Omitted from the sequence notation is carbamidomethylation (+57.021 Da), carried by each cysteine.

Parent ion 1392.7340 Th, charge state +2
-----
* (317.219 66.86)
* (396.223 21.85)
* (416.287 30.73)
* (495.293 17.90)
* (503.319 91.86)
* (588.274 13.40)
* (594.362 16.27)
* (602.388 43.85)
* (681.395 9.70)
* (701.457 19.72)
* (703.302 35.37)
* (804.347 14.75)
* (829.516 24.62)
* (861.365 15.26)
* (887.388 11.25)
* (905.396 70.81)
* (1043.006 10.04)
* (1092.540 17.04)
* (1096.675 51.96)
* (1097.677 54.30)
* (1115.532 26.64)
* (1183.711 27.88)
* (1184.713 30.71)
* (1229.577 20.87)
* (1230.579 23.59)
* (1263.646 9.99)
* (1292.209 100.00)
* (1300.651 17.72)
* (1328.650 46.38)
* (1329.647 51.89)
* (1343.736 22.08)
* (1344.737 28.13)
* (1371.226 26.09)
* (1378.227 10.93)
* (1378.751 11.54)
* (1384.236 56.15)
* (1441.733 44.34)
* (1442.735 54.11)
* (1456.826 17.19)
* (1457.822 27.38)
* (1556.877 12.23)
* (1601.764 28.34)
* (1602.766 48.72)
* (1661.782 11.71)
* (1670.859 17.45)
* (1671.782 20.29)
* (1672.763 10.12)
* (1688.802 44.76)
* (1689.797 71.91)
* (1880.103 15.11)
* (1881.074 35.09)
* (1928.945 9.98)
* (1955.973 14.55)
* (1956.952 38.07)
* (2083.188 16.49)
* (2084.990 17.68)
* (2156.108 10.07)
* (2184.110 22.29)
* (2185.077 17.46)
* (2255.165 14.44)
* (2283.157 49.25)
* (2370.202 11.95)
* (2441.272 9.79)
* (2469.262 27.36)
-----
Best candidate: SDTQRDTTPLNVLCSPGIQVVSVGIK
Confidence: 99%
Mods: only the fixed ones; Molecular formula: C118H202N34O41S; Monoisotopic mass: 2783.4487 Da; Precursor mass error: +1.7 ppm; Explained intensity: 66%; Bond coverage: 16 of 25; From protein: Collagen alpha-1(VI) chain (COL6A1, P12109); Protein positions: 732-757; Organism: Homo sapiens
Fragment annotation: 317.22 y3 | 396.22 int(PGIQ) | 416.29 y4 | 495.29 int(PGIQV) | 503.32 y5 | 588.27 b5 | 594.36 int(PGIQVV) | 602.39 y6 | 701.46 y7 | 703.30 b6 | 804.35 b7 | 829.52 y8 | 887.39 b8-H2O | 905.40 b8 | 1096.68 y11 | 1097.68 y11 isotope | 1115.53 b10 | 1183.71 y12 | 1184.71 y12 isotope | 1229.58 b11 | 1230.58 b11 isotope | 1300.65 a12 | 1328.65 b12 | 1329.65 b12 isotope | 1343.74 y13 | 1344.74 y13 isotope | 1441.73 b13 | 1442.74 b13 isotope | 1456.83 y14 | 1457.82 y14 isotope | 1601.76 b14 | 1602.77 b14 isotope | 1671.78 b15-NH3 | 1688.80 b15 | 1689.80 b15 isotope

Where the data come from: The sample originates from Homo sapiens. Conditions of this sample: material: high-grade serous ovarian tumour tissue; clinical group: high-grade serous ovarian cancer. Digestion protease: trypsin. Fragmentation was done with HCD.